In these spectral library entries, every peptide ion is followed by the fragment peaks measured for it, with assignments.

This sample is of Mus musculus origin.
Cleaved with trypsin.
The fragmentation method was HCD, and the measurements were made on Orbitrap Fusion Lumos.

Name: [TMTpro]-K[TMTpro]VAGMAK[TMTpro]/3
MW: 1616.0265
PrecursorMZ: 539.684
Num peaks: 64
110.071 49
175.119 10
228.114 5
230.171 30
232.177 13
273.135 30
301.130 22
305.215 16 tag ion
323.226 15
355.265 7
365.227 7
369.263 18 b1++
380.708 9
388.289 7
389.211 12
396.204 9
402.247 16
404.800 6
409.725 5
418.797 13 b2++
451.320 17 y1
454.315 9 b3++
482.827 9 b4++
522.358 18 y2
530.721 23
534.350 5
548.346 11 b5++
577.385 8
579.391 9
583.399 5
583.866 8 b6++
592.870 6
653.398 5 y3
656.918 12
664.343 11
676.450 5
693.438 8
694.441 13
710.421 23 y4
728.456 6
728.955 100
731.964 63
737.520 7 b1
743.959 7
747.489 6
749.499 5
777.427 29
781.457 23 y5
880.527 20 y6
903.310 5
940.489 19
941.491 32
1225.737 5
1226.733 6
1233.757 6
1296.767 52
1298.766 28
1300.785 44
1303.808 7
1304.803 9
1306.808 19
1308.801 34
1325.763 6
1328.777 7
Chance of being right: 99%

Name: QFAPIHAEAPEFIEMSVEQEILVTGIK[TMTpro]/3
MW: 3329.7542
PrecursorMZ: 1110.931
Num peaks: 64
110.071 6 immonium H
120.081 16 immonium F
159.113 5
178.254 7
178.264 26
227.103 12 internal PE
229.118 7 internal VE
230.170 13
240.098 22 internal EQ-H2O
243.134 10 internal IE
248.139 6 a2
258.109 24 internal EQ
276.135 9 b2
305.214 9 tag ion
312.101 8
330.111 6
347.172 9 b3
352.114 6
357.177 6 internal VEQ
369.141 13 internal EQE-H2O
371.193 7 internal QEI
374.172 16 internal PEF
387.152 9 internal EQE
388.288 5
409.183 5 internal HAEA
451.320 100 y1
548.283 7 internal PIHAE
564.404 28 y2
587.287 8 b11-H2O++
596.293 9 b11++
616.299 7 internal PEFIE
619.321 14 internal PIHAEA
621.426 78 y3
660.822 8 b12-H2O++
661.323 9 b12-H2O++ iso1
669.828 10 b12++
670.330 14 b12++ iso1
677.342 7 b6-NH3
690.358 5
704.462 5 y4-H2O
722.474 91 y4
726.372 8 b13++
726.872 10 b13++ iso1
748.383 5 b7-NH3
781.886 7 b14-H2O++
790.893 10 b14++
791.394 13 b14++ iso1
821.542 39 y5
876.437 6 b8-H2O
877.423 17 b8-NH3
891.425 6
894.446 8 b8
934.626 22 y6
947.477 6 b9-H2O
948.461 26 b9-NH3
965.486 20 b9
1047.704 8 y7
1174.553 11 b11-NH3
1191.577 7 b11
1321.622 10 b12-NH3
1338.651 7 b12
1339.647 10 b12 iso1
1435.708 6
1452.739 5
Chance of being right: 99%

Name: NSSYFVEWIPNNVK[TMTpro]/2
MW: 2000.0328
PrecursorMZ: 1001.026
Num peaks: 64
120.081 9 immonium F
136.076 10 immonium Y
149.104 3
149.113 4
149.123 4
149.131 10
149.140 14
149.150 28
149.160 15
149.170 9
149.178 5
149.187 4
159.092 7 immonium W
175.118 4
178.259 25
202.082 19 b2
229.119 4 internal VE
230.170 8
247.145 5 internal FV
253.093 9
254.078 7
271.104 21 b3-H2O
283.144 6 internal YF-CO
289.114 5 b3
305.214 8 tag ion
311.139 5 internal YF
314.117 4
316.129 4 internal EW
320.124 8 internal SSY-H2O
323.224 4
326.146 11 internal PNN
338.136 4 internal SSY
348.256 4
376.187 6 internal FVE
385.155 5
388.287 6
398.170 4 internal SYF
415.198 4 internal VEW
416.155 4
417.142 4
425.214 6 internal PNNV
433.716 3
434.166 11 b4-H2O
451.320 58 y1
452.177 4 b4
461.304 4
474.269 3
484.324 11
498.238 4
510.752 5
550.390 18 y2
584.276 4
594.167 3
608.274 4
646.364 5
664.430 15 y3
761.451 5 y4-NH3
778.474 10 y4
789.445 4
858.500 14 y5-NH3
875.527 100 y5
988.607 13 y6
1047.110 4
1056.547 11
Chance of being right: 99%

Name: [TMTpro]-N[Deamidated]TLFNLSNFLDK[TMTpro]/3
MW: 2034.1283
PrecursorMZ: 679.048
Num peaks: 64
101.071 11
110.071 56
120.081 86 immonium F
136.076 20
149.135 13
149.144 28
149.155 26
149.164 16
155.082 12
159.092 15
178.262 34
183.149 20
184.073 14
186.088 10
195.088 10
211.144 14
212.103 13
230.171 32
258.109 10
262.119 18
294.693 10
299.681 25
305.215 47 tag ion
322.241 22
323.225 47
339.203 39
341.146 22
388.288 26
404.283 11
418.298 11
420.242 26 b1
440.283 24
442.246 10
451.320 100 y1
472.233 18
491.295 12
504.788 12
521.289 16 b2
566.348 69 y2
569.379 10
588.382 19
590.349 14
598.353 51
604.381 12
620.376 10
634.374 64 b3
659.422 13
661.381 10
697.420 21
706.389 11
719.450 16
781.439 31 b4
789.458 16
811.932 21
826.500 10 y4
837.430 11
843.989 10
868.437 10
871.467 14
883.491 25
895.487 57 b5
940.547 14 y5
954.526 22
1008.571 12 b6
Chance of being right: 99%